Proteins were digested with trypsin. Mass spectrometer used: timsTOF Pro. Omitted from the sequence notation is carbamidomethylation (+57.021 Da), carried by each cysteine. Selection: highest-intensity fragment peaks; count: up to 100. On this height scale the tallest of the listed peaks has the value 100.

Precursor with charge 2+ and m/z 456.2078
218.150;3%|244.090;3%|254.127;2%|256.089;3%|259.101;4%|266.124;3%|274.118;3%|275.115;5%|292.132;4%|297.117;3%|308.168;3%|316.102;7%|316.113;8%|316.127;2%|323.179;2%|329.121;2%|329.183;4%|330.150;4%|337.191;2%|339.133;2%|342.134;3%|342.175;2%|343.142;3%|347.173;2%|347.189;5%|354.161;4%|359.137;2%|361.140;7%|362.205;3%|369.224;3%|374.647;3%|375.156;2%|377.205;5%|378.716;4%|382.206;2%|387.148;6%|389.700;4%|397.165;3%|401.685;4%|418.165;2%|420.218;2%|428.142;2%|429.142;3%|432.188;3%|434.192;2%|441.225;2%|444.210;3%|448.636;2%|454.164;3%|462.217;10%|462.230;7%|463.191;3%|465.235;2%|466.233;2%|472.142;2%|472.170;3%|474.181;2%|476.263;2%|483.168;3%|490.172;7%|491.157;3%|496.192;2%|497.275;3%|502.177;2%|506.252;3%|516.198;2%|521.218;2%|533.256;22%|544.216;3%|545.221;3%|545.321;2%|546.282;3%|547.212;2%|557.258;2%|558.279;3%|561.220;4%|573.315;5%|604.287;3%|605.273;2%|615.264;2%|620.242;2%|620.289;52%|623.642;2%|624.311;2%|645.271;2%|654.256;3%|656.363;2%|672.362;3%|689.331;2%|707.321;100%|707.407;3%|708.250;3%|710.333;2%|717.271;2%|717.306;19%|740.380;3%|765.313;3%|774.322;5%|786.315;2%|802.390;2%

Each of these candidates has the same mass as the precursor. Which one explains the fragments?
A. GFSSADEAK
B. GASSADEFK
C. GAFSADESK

Select A (GFSSADEAK).

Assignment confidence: confident
Fragment annotation: 218.150 is y2; 274.118 is b3-H2O; 292.132 is b3; 316.113 is int ADE; 329.183 is y3-H2O; 347.189 is y3; 354.161 is y7++; 387.148 is int ADEA; 432.188 is b5-H2O; 444.210 is y4-H2O; 462.217 is y4; 533.256 is y5; 547.212 is b6-H2O; 620.289 is y6; 707.321 is y7; 765.313 is b8